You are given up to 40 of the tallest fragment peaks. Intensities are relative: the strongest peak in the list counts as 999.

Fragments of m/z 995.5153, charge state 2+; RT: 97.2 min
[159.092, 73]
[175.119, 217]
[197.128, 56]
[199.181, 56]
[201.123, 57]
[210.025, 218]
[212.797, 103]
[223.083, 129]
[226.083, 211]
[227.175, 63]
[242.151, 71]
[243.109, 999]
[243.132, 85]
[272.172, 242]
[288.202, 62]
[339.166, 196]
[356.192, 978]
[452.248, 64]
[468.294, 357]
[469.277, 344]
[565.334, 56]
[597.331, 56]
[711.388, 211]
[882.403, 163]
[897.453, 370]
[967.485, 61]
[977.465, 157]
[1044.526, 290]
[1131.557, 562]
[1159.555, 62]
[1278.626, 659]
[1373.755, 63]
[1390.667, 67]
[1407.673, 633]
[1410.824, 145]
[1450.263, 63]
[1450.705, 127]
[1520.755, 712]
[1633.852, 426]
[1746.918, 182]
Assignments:
m/z 243.109: b_2+
m/z 356.192: b_3+
m/z 1520.755: y_12+
m/z 1407.673: y_11+
m/z 1131.557: y_9+
m/z 1633.852: y_13+
m/z 897.453: y_7+
m/z 468.294: y_4+
m/z 469.277: b_4+
m/z 1044.526: y_8+
m/z 272.172: y_2+
m/z 175.119: y_1+
m/z 711.388: y_6+
m/z 226.083: b_2-NH3+
m/z 339.166: b_3-NH3+
m/z 1746.918: y_14+
m/z 243.132: internal LE
m/z 159.092: imm(W)
m/z 242.151: internal QL
m/z 452.248: b_4-NH3+
m/z 227.175: internal LL
m/z 597.331: y_5+
m/z 199.181: internal LL-CO
m/z 197.128: internal PV
m/z 565.334: b_5-NH3+
Peptide call: NQLLLEFSFWNEPVPR as its M+1 isotope (0.90)
Modified residues: none | Elemental formula: C94H137N23O25 | Share of listed intensity explained: 78% | Source protein: Protein NipSnap homolog 2 (NIPSNAP2, O75323) | Position in protein: 166-181

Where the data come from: Origin (species): Homo sapiens. The peptides result from digestion with trypsin. Method used for fragmentation: HCD.